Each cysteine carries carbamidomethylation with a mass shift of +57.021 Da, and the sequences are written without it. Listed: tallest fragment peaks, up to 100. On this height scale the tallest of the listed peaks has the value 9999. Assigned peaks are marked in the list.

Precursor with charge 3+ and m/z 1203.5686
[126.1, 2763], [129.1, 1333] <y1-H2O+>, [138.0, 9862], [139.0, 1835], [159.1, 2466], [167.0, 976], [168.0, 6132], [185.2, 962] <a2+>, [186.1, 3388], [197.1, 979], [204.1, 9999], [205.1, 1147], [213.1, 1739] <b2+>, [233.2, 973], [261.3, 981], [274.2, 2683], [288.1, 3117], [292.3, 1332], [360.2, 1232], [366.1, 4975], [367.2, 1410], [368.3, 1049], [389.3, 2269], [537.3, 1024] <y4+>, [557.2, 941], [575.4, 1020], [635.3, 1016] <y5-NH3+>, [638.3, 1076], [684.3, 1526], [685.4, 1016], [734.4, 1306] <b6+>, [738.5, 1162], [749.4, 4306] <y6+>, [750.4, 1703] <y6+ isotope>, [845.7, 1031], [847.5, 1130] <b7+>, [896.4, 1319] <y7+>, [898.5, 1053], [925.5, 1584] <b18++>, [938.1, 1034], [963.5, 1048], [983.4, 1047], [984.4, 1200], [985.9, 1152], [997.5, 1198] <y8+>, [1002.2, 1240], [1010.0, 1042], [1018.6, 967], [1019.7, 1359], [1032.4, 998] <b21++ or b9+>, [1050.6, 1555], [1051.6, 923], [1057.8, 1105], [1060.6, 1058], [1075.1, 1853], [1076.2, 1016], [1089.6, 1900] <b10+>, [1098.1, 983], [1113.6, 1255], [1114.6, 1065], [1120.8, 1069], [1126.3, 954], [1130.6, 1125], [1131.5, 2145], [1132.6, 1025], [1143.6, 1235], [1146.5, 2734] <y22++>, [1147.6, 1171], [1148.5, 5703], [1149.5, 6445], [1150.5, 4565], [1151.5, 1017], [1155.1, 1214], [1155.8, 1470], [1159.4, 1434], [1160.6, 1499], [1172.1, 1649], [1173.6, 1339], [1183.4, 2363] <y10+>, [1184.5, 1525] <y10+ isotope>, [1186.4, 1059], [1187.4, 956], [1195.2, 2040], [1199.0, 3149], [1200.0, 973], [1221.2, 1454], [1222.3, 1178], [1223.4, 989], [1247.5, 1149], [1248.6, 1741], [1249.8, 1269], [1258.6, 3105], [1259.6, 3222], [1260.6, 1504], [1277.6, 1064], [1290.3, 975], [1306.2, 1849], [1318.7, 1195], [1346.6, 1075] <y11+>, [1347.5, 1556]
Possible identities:
  VIKDFMIQGGDITTGDGTGGVSIYGETFPDENFK (good)
PTMs: none | Theoretical neutral mass: 3607.7028 Da | Share of listed intensity explained: 16% | Backbone bonds with an ion: 12 of 33 | Taxon: Homo sapiens | Neutral mass: 3607.684 Da | Residues the ladder does not order: V1-I2, K3-M6, Q8-G10, D11-I12, T13-T18, G19-I23, G25-E26, P29-D30, E31-K34

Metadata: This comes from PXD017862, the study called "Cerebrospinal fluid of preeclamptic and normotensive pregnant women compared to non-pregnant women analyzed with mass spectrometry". This one is from Homo sapiens. The study asks whether pregnancy-related proteins in cerebrospinal fluid are associated with preeclampsia. CSF collected at spinal anesthesia from preeclamptic women, normotensive pregnant women and non-pregnant women was compared by label-free proteomics. Sample conditions: material: cerebrospinal fluid; clinical group: preeclampsia. For digestion, trypsin was used. The data come from Orbitrap Fusion Lumos. Fragment masses are of low resolution, good to about 0.5 m/z.